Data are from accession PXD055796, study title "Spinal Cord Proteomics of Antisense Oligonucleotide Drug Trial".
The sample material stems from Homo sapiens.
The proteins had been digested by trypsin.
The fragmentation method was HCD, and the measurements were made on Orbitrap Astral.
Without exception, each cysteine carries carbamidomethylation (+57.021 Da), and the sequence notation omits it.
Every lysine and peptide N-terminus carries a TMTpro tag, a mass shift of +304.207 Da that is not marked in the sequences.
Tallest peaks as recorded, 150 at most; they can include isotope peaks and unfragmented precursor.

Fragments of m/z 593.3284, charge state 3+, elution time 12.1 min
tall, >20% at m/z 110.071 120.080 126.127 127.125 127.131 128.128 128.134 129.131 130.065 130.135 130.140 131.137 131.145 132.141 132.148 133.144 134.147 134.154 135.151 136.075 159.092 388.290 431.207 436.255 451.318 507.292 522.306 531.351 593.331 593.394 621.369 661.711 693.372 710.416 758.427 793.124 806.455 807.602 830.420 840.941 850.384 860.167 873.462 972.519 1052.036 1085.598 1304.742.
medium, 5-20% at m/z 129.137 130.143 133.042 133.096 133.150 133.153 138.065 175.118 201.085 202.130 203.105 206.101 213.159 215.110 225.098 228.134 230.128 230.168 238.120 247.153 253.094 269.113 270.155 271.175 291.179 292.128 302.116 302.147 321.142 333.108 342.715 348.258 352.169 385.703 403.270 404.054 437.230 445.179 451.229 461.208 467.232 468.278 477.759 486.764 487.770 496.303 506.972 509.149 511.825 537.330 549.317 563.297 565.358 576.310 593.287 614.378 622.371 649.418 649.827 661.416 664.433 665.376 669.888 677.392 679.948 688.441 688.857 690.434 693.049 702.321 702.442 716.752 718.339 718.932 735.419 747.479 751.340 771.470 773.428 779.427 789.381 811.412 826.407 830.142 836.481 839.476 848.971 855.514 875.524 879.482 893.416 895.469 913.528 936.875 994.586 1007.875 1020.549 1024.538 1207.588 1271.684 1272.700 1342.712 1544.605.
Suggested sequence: MAWLVDHVYAIR 0.99
Chemical formula: C77[13C]7H129N19[15N]2O19S; Intensity explained: 48%; Bonds covered: 9 of 11; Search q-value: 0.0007; Neutral mass: 1776.963 Da
Interpreted peaks: y1 = 175.118; y4 = 522.306; y5 = 621.369; y6 = 758.427; y7 = 873.462; y7++ = 437.230; y8 = 972.519; y8++ = 486.764; y9 = 1085.598; y10 = 1271.684; y11 = 1342.712; b1 = 436.255; b2 = 507.292; b3 = 693.372; b4 = 806.455; b6 = 1020.549; y2-NH3 = 271.175; y8-H2O++ = 477.759; a3 = 665.376; prec+++ = 593.331; VDHV internal = 451.229; immonium H = 110.071; immonium Y = 136.075; immonium W = 159.092; reporter ion = 126.127; reporter ion = 127.125; reporter ion = 127.131; reporter ion = 128.128; reporter ion = 128.134; reporter ion = 129.131; reporter ion = 129.137; reporter ion = 130.135; reporter ion = 130.140; reporter ion = 130.143; reporter ion = 131.137; reporter ion = 131.145; reporter ion = 132.141; reporter ion = 132.148; reporter ion = 133.144; reporter ion = 133.150; reporter ion = 133.153; reporter ion = 134.147; reporter ion = 134.154; reporter ion = 135.151; y5 isotope = 622.371